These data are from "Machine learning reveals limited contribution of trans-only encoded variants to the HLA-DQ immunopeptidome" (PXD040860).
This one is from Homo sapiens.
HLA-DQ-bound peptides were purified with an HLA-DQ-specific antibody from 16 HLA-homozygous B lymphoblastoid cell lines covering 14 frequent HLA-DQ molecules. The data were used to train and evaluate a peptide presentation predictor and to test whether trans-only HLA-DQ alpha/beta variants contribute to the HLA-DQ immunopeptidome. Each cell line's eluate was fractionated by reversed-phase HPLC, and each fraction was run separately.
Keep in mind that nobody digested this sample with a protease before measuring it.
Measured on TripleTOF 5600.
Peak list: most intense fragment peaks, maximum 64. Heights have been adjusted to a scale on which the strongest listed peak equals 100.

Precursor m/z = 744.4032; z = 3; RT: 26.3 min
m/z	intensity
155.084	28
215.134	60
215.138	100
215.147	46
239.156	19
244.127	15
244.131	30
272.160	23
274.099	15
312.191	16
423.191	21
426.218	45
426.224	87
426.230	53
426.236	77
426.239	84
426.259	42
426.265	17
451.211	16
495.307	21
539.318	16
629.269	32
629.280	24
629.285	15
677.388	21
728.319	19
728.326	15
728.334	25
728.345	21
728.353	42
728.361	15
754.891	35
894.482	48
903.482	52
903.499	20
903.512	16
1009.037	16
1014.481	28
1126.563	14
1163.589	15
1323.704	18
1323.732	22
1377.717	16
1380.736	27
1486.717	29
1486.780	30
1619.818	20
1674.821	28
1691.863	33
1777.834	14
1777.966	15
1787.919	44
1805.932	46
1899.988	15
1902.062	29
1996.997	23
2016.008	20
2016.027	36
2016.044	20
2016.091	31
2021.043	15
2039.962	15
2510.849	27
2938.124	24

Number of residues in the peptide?
Residue count: 23.

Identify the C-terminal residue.
Valine [V].

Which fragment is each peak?
215.14  y2 +PV
272.16  y3 +G
426.24  y5 +PG
539.32  y6 +I
274.10  b3 +SGE
629.27  b6 +AFH
728.33  b7 +V
1014.48  b10 +GKT
1323.70  b13 +PIV
1380.74  b14 +G
754.89  b15^2 +Q
1805.93  b18 +PSI
903.48  b18^2
1009.04  b21^2 +PGG
1787.92  b18-H2O
894.48  b18-H2O^2
1777.97  a18
312.19  internal-TPI

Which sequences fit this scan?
{"SGEAFHVGKTPIVGQPSIPGGPV": "confident"}

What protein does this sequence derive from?
Alpha-2-HS-glycoprotein (AHSG, P12763, Bos taurus), residues 325 to 347.

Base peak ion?
It is y2 at m/z 215.138: the last 2 residues (PV), charge 1+.

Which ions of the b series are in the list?
b3, b6, b7, b10, b13, b14, b15, b18 and b21.